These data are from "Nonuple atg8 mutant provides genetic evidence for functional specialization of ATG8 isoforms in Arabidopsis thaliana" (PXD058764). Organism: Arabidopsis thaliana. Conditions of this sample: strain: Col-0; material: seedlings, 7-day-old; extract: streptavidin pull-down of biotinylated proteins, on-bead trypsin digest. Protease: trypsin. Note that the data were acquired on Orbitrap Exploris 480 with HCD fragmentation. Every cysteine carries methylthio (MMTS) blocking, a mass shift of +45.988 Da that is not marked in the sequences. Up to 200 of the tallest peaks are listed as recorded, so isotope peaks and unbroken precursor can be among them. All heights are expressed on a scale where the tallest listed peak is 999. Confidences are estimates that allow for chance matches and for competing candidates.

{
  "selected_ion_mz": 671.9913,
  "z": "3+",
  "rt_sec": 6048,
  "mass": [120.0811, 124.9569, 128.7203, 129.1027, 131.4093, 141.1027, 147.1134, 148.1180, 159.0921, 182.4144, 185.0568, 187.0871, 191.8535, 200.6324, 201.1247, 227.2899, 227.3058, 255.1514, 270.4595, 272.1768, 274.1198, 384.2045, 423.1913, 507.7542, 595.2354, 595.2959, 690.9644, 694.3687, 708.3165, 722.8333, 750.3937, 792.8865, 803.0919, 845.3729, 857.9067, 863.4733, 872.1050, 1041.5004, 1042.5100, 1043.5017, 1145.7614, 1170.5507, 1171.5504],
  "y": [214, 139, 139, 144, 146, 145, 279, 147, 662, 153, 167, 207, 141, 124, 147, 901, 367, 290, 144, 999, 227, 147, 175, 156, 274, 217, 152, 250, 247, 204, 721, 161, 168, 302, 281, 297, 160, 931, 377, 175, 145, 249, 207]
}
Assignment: WITGISWEPVHLSSPCR, probability 0.90
Modified residues: only the fixed ones; Molecular formula: C91H136N24O24S2; Matched intensity: 40%; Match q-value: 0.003; Neutral mass: 2012.952 Da
What each peak is: imm. W = 159.09 | a2+ = 272.18 | y7++ = 423.19 | y5+ = 595.24 | y6+ = 708.32 | y7+ = 845.37 | y15++ = 857.91 | y9+ = 1041.50 | y9+ isotope = 1042.51 | y10+ = 1170.55 | y10+ isotope = 1171.55